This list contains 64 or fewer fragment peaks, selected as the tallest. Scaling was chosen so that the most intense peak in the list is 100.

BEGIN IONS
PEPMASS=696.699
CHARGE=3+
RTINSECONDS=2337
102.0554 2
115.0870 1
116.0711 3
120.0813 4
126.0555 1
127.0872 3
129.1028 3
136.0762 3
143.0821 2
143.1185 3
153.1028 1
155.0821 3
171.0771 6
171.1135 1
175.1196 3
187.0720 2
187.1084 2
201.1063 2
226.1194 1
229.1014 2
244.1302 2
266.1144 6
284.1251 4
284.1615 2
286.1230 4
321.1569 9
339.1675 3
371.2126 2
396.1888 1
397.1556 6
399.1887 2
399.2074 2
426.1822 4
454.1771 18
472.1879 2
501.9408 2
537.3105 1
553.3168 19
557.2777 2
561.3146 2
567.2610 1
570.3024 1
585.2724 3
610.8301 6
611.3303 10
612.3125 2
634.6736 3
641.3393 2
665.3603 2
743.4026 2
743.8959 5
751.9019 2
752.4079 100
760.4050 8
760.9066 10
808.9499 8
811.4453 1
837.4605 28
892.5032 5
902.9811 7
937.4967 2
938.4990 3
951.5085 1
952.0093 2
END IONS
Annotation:
mz,ion
175.1196,y1 +R
892.5032,y10
553.3168,y12^2+ +GR
610.8301,y13^2+ +D
752.4079,y16^2+ +P(+15.99)GI
808.9499,y17^2+ +L
837.4605,y18^2+ +G
902.9811,y19^2+ +M
951.5085,y20^2+ +P
634.6736,y20^3+
187.0720,b2 +EG
284.1251,b3 +P
472.1879,b5 +MG
585.2724,b6 +L
743.4026,y16-H2O^2+
743.8959,y16-NH3^2+
266.1144,b3-H2O
397.1556,b4-H2O
454.1771,b5-H2O
567.2610,b6-H2O
102.0554,a1
557.2777,a6
127.0872,internal GP-CO
143.0821,internal P(+15.99)G-CO
143.1185,internal GL-CO
155.0821,internal GP
171.0771,internal P(+15.99)G
171.1135,internal GL
201.1063,internal PM-CO
226.1194,internal GPA
229.1014,internal PM
284.1615,internal GLP(+15.99)
286.1230,internal GPM
399.1887,internal P(+15.99)GID
399.2074,internal PMGL
612.3125,internal P(+15.99)GIDGR
952.0093,y20^2+ M+1
Best match: EGPMGLP(+15.99)GIDGRPGPIGPAGAR, possible, 40%

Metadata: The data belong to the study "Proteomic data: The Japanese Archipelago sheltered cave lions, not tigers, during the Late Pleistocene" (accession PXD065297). Large felid subfossils from the Japanese Archipelago, long assumed to be tigers, were examined by ancient DNA, palaeoproteomics and radiocarbon dating to resolve their identity. Palaeoproteomics checked ancient bone peptides for lion- or tiger-diagnostic variants, using reference proteomes generated from bones of a modern museum lion and tiger; these runs are the modern reference specimens. Experimental condition: organism: Panthera tigris; material: bone; setting: modern museum specimen; extract: ammonium bicarbonate extraction, trypsin digestion. The digest was prepared with trypsin. The mass spectrometer used was Orbitrap Exploris 480, with HCD as the fragmentation method.